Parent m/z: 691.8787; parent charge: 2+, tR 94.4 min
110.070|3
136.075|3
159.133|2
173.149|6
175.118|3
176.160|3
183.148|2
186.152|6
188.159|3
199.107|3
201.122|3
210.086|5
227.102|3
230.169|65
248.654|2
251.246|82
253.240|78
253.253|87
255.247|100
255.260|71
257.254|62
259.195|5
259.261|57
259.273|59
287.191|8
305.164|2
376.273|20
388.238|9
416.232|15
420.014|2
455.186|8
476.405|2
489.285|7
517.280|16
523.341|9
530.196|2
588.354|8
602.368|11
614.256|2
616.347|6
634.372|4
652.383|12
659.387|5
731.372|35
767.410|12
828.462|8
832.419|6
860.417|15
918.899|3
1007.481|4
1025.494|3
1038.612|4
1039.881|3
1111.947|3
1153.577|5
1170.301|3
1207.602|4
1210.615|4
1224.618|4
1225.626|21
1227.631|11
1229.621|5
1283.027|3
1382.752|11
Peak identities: {"y(1) +K(+229.16)": 376.27, "y(2) +F": 523.34, "y(3) +E": 652.38, "y(4) +D": 767.41, "b(3) +EK(+229.16)E": 616.35, "b(4) +D": 731.37, "b(5) +E": 860.42, "b(6) +F": 1007.48, "y(3)-H2O": 634.37, "a(3)": 588.35, "a(5)": 832.42, "precursor": 1382.75, "cleaved tag": 230.17}
Top hit: EK(+229.16)EDEFK(+229.16) (very low)
Precursor neutral mass: 1381.743 Da

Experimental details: The biological source of the sample is Mytilus galloprovincialis. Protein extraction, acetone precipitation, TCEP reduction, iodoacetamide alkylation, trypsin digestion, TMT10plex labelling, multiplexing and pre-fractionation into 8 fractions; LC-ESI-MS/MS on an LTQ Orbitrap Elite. Experimental condition: material: oocytes; multiplexed conditions: seawater control, DMSO 1.5 M, ethylene glycol 1.5 M, each cryoprotectant with flash freezing or monitored slow freezing; fraction: 1. Protease: trypsin. The instrument was LTQ Orbitrap Elite.